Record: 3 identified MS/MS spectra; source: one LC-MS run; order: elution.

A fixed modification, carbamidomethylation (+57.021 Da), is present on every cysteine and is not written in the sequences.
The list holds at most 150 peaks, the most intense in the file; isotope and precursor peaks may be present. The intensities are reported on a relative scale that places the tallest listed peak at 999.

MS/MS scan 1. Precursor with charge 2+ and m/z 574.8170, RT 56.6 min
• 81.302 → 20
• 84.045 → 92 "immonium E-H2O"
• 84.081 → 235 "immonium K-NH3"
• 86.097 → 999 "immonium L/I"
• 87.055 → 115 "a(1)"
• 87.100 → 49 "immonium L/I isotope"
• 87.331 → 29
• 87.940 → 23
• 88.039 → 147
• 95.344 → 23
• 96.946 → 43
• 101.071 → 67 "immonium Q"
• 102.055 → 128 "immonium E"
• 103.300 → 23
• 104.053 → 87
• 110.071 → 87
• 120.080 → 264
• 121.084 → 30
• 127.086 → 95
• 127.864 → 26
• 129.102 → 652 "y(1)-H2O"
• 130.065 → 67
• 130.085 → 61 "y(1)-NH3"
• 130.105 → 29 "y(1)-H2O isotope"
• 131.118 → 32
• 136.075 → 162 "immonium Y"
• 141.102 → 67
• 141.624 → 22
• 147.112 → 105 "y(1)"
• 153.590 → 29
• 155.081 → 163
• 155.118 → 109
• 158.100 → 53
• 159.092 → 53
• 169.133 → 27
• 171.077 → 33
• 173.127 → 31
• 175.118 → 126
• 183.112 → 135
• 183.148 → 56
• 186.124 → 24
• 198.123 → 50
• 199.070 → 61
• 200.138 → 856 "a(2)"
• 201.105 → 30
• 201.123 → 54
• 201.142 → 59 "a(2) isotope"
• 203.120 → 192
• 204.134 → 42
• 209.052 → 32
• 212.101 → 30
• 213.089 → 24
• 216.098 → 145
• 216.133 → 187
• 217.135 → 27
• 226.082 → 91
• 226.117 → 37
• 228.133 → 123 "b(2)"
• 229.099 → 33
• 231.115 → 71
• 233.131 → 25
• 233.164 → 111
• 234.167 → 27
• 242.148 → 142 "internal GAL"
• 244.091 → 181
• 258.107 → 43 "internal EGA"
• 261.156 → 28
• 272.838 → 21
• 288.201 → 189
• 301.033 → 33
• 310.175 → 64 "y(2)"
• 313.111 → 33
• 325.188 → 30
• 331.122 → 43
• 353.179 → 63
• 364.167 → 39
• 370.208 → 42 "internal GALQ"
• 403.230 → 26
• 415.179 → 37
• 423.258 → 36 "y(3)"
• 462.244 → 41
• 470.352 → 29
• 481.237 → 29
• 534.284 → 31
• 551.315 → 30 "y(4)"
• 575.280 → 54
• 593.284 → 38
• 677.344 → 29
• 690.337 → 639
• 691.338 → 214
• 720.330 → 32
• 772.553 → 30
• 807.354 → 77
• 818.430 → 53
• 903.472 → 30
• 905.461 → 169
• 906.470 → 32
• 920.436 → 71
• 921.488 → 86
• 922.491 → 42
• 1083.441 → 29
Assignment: NIEGALQLYK (prob. 0.98)
Intensity explained: 42%
Species: Nitrospira moscoviensis
Stretches of unproven order: N1-I2, E3-L6

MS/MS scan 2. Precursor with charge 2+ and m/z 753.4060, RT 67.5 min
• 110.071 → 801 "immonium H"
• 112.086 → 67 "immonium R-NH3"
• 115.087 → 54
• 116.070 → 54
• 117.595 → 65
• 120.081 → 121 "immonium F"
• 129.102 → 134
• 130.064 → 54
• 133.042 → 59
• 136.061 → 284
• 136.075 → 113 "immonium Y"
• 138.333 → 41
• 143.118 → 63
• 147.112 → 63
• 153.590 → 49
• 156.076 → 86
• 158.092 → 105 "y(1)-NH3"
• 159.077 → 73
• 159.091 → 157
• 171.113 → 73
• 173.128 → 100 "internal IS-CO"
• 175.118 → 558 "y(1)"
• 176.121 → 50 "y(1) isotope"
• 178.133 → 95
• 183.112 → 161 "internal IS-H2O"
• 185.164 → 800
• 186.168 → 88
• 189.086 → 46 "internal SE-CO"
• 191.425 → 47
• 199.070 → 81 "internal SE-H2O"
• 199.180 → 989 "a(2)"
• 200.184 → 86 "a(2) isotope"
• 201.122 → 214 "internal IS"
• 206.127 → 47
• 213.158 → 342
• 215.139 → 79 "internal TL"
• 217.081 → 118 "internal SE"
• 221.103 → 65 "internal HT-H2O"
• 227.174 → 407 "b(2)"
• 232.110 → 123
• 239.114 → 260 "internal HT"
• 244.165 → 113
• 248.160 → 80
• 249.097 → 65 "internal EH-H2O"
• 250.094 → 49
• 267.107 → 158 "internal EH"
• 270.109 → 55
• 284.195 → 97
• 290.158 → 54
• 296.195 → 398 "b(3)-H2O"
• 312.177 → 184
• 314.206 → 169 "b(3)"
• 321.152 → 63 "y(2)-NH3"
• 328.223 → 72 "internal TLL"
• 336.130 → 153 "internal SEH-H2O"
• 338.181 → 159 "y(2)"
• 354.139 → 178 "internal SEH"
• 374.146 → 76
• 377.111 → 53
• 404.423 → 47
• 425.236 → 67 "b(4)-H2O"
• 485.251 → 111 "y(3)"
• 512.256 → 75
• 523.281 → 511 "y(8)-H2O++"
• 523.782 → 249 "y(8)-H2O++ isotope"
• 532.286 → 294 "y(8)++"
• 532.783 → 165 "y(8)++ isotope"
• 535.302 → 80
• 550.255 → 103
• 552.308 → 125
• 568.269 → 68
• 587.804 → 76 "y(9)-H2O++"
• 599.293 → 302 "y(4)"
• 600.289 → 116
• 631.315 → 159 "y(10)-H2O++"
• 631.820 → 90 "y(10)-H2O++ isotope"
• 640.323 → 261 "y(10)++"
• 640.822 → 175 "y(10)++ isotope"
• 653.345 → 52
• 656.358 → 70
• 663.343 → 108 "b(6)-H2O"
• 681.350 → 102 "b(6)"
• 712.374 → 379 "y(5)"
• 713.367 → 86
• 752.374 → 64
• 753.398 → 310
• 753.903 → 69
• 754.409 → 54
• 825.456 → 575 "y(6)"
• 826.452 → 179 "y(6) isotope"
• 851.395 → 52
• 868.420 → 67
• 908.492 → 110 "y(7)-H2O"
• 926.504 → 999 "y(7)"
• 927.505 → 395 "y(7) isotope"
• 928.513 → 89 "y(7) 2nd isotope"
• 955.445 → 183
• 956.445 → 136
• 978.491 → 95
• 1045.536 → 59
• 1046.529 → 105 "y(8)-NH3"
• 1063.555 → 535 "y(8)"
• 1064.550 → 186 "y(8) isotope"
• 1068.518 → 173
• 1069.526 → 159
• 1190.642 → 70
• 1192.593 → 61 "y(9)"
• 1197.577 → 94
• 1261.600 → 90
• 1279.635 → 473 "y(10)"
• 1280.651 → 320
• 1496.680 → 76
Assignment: LISEHTLLNFYR (prob. 0.99)
Intensity explained: 66%
Species: Nitrospira moscoviensis
Stretches of unproven order: none

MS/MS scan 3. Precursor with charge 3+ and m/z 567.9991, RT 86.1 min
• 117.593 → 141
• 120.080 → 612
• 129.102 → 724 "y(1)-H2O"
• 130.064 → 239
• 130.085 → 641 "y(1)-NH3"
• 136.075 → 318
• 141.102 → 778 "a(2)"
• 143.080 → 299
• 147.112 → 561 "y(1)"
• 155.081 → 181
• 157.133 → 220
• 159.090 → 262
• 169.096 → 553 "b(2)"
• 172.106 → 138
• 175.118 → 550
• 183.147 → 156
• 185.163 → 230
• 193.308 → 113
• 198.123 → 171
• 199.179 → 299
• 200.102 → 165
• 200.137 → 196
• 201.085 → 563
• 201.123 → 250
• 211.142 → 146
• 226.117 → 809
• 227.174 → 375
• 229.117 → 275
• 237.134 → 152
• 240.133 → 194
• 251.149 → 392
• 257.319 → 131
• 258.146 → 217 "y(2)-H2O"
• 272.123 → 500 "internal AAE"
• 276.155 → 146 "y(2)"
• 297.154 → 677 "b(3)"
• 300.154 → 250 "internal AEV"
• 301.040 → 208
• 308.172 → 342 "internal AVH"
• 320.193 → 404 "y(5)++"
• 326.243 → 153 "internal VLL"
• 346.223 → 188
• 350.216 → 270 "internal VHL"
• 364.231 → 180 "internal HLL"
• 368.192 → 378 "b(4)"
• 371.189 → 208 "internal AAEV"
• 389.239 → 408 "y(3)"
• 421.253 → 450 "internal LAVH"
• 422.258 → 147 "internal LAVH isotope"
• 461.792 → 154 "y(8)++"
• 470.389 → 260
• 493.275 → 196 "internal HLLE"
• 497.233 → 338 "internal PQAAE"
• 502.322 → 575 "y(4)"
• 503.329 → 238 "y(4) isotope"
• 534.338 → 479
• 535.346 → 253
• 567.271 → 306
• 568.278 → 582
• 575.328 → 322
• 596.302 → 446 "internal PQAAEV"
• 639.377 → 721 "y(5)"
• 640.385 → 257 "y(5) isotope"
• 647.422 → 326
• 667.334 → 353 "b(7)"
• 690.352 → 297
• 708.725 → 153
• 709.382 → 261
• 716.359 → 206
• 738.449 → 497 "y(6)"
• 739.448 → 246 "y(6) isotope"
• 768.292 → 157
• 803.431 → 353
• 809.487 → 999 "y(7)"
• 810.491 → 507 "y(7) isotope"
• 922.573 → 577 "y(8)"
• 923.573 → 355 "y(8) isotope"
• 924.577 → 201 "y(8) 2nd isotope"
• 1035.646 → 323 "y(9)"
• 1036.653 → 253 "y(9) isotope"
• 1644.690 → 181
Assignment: APQAAEVLLAVHLLEK (prob. 0.99)
Intensity explained: 56%
Species: Nitrospira moscoviensis
Stretches of unproven order: A1-P2, A5-V7

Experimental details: The specimen is from Nitrospira moscoviensis. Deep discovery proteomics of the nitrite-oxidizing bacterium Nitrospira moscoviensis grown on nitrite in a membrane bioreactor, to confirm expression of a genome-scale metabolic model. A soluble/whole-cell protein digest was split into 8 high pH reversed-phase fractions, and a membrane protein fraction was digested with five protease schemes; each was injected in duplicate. Sample details: run type: fraction series; strain: M-1; genome: NZ_CP011801.1; material: cells; medium: NOB mineral salts medium with nitrite; setting: membrane bioreactor, steady state; extract: soluble protein fraction, high pH reversed-phase fractionated; fraction: high pH fraction 8. For digestion, trypsin was used. Tandem mass spectra were obtained on Q Exactive.